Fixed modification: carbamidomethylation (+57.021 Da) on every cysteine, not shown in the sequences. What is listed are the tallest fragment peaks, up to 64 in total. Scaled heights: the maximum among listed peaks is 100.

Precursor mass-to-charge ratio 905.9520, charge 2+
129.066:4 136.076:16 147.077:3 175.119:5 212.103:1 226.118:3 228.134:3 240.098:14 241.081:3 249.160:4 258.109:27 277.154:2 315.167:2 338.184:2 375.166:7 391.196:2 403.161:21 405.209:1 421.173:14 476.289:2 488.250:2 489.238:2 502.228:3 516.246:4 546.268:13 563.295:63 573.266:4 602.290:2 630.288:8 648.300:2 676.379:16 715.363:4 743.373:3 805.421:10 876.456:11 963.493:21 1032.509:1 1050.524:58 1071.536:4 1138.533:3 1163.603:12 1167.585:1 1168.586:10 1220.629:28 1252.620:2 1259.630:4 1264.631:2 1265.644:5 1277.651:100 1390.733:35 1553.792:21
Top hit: EQYLGGLSSAEIPQYR
Match confidence: firm, 99%
Runners-up: none
Cleavages seen: 13 of 15
Species: Trichoplusia ni
Ion assignments: 175.119 (y1), 338.184 (y2), 563.295 (y4), 676.379 (y5), 805.421 (y6), 876.456 (y7), 963.493 (y8), 1050.524 (y9), 1163.603 (y10), 1220.629 (y11), 1277.651 (y12), 1390.733 (y13), 1553.792 (y14), 258.109 (b2), 421.173 (b3), 648.300 (b6), 546.268 (y4-NH3), 1032.509 (y9-H2O), 1259.630 (y12-H2O), 240.098 (b2-H2O), 241.081 (b2-NH3), 403.161 (b3-H2O), 516.246 (b4-H2O), 573.266 (b5-H2O), 630.288 (b6-H2O), 743.373 (b7-H2O), 226.118 (int. PQ), 228.134 (int. LGG), 249.160 (int. YL-CO), 277.154 (int. YL), 315.167 (int. GGLS), 391.196 (int. YLGG), 136.076 (imm. Y)

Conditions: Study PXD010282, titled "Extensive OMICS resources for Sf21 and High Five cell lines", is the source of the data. Species listed for the study: Spodoptera frugiperda and Trichoplusia ni. Conditions of this sample: strain: High Five; material: cells; extract: tryptic peptides, high pH reversed-phase prefractionated; method: MaxQuant Andromeda peak list, HCD FTMS. Proteolytic enzyme: trypsin. Fragment peaks have been charge-reduced to 1+ wherever their charge could be determined.